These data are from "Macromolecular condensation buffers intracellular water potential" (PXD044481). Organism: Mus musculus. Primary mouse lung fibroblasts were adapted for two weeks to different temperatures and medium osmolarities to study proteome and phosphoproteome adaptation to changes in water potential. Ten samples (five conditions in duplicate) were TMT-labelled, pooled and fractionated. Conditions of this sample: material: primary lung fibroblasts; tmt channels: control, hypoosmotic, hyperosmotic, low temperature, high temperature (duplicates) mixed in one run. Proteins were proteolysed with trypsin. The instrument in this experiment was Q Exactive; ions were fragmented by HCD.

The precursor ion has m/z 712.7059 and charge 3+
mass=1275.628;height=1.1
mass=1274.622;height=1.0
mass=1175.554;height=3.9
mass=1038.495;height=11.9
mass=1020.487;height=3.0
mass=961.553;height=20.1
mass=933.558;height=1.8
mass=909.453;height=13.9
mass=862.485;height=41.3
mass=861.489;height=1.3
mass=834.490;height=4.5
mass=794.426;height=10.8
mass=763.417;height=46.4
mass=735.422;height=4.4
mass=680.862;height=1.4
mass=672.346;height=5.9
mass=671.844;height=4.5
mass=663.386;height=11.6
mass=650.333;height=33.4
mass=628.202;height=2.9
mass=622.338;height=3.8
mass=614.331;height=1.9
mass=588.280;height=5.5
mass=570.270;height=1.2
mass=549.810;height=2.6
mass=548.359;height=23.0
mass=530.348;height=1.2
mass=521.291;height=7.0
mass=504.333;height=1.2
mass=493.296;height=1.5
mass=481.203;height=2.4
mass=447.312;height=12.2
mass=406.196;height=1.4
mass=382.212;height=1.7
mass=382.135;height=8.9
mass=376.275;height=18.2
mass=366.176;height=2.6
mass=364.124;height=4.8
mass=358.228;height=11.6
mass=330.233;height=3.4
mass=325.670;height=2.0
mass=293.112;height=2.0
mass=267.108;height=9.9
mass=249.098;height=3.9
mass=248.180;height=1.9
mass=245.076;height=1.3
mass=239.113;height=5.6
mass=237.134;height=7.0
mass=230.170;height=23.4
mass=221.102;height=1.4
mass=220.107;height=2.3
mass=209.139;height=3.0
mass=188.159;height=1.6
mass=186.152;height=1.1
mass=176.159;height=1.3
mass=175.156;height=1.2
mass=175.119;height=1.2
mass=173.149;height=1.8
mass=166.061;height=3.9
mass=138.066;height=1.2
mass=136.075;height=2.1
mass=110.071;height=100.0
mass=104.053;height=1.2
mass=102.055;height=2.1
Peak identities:
m/z 376.275: y1
m/z 447.312: y2
m/z 548.359: y3
m/z 663.386: y4
m/z 794.426: y5
m/z 909.453: y6
m/z 1038.495: y7
m/z 1175.554: y8
m/z 588.280: y8 2+
m/z 1274.622: y9
m/z 358.228: b1
m/z 521.291: b2
m/z 650.333: b3
m/z 763.417: b4
m/z 862.485: b5
m/z 961.553: b6
m/z 549.810: b7 2+
m/z 614.331: b8 2+
m/z 671.844: b9 2+
m/z 530.348: y3-H2O
m/z 1020.487: y7-H2O
m/z 330.233: a1
m/z 493.296: a2
m/z 622.338: a3
m/z 735.422: a4
m/z 834.490: a5
m/z 933.558: a6
m/z 209.139: int. VH-CO
m/z 237.134: int. VH
m/z 239.113: int. HE-CO
m/z 245.076: int. ED
m/z 249.098: int. HE-H2O
m/z 267.108: int. HE
m/z 293.112: int. YE
m/z 364.124: int. HED-H2O
m/z 366.176: int. VHE
m/z 382.135: int. HED
m/z 406.196: int. YEL
m/z 481.203: int. VHED
m/z 102.055: immonium E
m/z 104.053: immonium M
m/z 110.071: immonium H
m/z 136.075: immonium Y
m/z 230.170: intact tag
m/z 672.346: b9 2+ 13C
m/z 1275.628: y9 13C
Best hit: [TMT6plex]-QYELVVHEDMDTAK[TMT6plex]
How sure: 0.99
Modified residues: a TMT 6/10/11-plex tag on the N-terminus and a TMT 6/10/11-plex tag on K14
Chemical formula: C88[13C]8H152N20[15N]2O30S
Theoretical neutral mass: 2135.0975 Da
Precursor error: -0.7 ppm
Matched intensity: 94%
Bond coverage: 13 of 13
Protein: NADPH--cytochrome P450 reductase (Por, P37040)
Measured neutral mass: 2135.096 Da
Order not fixed by the main ion series: none